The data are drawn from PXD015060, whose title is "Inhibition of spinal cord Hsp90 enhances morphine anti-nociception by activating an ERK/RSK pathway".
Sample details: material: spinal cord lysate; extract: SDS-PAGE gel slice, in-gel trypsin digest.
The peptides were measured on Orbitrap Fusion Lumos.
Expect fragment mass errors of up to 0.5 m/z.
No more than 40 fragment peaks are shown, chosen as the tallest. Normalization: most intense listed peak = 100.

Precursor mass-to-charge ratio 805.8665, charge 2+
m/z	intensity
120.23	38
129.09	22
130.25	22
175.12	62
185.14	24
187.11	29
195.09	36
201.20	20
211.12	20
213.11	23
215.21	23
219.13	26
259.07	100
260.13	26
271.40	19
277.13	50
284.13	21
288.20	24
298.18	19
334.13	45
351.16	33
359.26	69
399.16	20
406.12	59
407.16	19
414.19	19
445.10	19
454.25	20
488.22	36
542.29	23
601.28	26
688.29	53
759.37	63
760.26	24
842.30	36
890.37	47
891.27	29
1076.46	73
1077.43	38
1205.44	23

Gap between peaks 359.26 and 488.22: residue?
A difference of 128.96 is observed; it matches glutamate (E), residue mass 129.04.

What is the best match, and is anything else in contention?
(pyro)-QM(ox)FEGEMASLEALR
Estimated probability: 0.99

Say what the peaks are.
175.12 (y1) | 288.20 (y2) | 359.26 (y3) | 488.22 (y4) | 601.28 (y5) | 688.29 (y6) | 759.37 (y7) | 890.37 (y8) | 1076.46 (y10) | 1205.44 (y11) | 259.07 (b2) | 406.12 (b3) | 407.16 (b3 isotope) | 760.26 (y7 isotope) | 891.27 (y8 isotope) | 1077.43 (y10 isotope)

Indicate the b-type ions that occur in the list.
b2 and b3.

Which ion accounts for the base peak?
The m/z 259.07 peak is b2, meaning the first 2 residues (QM), charge 1+.

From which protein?
Fructosamine-3-kinase (Fn3k, Q9ER35), residues 50 to 63.

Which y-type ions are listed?
y1, y2, y3, y4, y5, y6, y7, y8, y10 and y11.